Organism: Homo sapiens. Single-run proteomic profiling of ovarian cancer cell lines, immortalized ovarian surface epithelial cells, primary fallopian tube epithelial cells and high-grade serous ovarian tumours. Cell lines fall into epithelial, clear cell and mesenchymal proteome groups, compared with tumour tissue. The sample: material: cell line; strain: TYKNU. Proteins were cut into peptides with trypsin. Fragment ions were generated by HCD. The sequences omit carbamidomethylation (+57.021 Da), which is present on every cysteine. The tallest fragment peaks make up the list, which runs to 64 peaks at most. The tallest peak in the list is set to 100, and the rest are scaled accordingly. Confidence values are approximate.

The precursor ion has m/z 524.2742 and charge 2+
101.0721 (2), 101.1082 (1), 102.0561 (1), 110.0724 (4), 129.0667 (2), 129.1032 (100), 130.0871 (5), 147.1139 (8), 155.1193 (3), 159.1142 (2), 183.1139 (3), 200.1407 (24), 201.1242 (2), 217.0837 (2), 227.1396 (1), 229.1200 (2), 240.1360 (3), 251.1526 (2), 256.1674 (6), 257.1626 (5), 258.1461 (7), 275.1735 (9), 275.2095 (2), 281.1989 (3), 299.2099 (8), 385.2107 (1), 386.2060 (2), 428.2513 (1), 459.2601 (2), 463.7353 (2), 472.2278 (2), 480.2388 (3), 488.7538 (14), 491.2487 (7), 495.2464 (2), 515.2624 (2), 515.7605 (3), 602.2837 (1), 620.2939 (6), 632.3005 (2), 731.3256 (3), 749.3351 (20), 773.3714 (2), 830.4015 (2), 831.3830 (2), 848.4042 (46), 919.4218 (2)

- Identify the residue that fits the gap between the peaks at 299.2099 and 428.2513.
  Gap of 129.0414 observed, consistent with residue mass 129.0426 for glutamate (E).

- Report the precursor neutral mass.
  Take the m/z, subtract 1.00728, multiply what remains by 2, and you get 1046.534 Da.

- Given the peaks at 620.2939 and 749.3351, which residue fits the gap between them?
  A residue mass of 129.0426, that of glutamate (E), matches the observed gap of 129.0412.

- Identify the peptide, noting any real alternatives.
  #1 AKVEESEQK, almost certain

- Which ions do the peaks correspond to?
  y1 147.1139, y2 275.1735, y4 491.2487, y5 620.2939, y6 749.3351, y7 848.4042, y8++ 488.7538, b2 200.1407, b3 299.2099, b4 428.2513, b7 773.3714, y1-H2O 129.1032, y1-NH3 130.0871, y2-H2O 257.1626, y2-NH3 258.1461, y3-H2O 386.2060, y5-H2O 602.2837, y6-H2O 731.3256, y7-H2O 830.4015, y7-NH3 831.3830, y8-NH3++ 480.2388, b2-NH3 183.1139, b3-H2O 281.1989, precursor-H2O++ 515.2624, precursor-NH3++ 515.7605, int VE-CO 201.1242, int ES 217.0837, int VE 229.1200, immonium Q 101.0721, immonium K 101.1082, immonium E 102.0561